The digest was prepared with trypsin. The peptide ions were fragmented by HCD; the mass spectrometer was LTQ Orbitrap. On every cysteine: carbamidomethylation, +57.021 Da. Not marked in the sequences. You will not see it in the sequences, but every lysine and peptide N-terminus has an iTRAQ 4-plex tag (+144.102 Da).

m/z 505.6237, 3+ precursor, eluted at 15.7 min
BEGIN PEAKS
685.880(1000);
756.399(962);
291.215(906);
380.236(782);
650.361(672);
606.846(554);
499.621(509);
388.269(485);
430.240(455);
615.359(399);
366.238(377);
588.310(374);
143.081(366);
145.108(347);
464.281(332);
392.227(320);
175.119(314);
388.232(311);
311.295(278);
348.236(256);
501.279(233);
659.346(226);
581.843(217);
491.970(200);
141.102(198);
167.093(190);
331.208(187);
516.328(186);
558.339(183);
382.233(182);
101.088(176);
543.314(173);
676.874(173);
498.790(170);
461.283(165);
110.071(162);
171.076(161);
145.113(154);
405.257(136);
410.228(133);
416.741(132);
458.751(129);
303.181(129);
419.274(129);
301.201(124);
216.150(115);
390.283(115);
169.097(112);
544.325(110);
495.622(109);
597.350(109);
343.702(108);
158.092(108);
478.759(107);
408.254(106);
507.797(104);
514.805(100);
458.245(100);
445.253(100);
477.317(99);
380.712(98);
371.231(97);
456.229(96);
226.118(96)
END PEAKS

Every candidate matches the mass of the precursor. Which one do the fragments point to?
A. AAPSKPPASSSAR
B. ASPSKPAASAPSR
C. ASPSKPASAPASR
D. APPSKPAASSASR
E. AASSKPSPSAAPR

C (ASPSKPASAPASR). Matched fragment ions of the b and y series: 3 for A, 13 for B, 15 for C, 3 for D and 5 for E.

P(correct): 99%
Assigned peaks:
* 145.108 = tag ion
* 158.092 = y(1)-NH3
* 175.119 = y(1)
* 216.150 = b(1)
* 303.181 = b(2)
* 371.231 = b(5)-H2O^2+
* 380.236 = b(5)^2+
* 430.240 = y(4)
* 464.281 = b(7)^2+
* 498.790 = b(8)-H2O^2+
* 499.621 = p-H2O^3+
* 501.279 = y(5)
* 507.797 = b(8)^2+
* 514.805 = y(9)^2+
* 543.314 = b(9)^2+
* 544.325 = internal-SPSK
* 588.310 = y(6)
* 606.846 = y(11)^2+
* 650.361 = y(12)^2+
* 659.346 = y(7)
* 756.399 = y(8)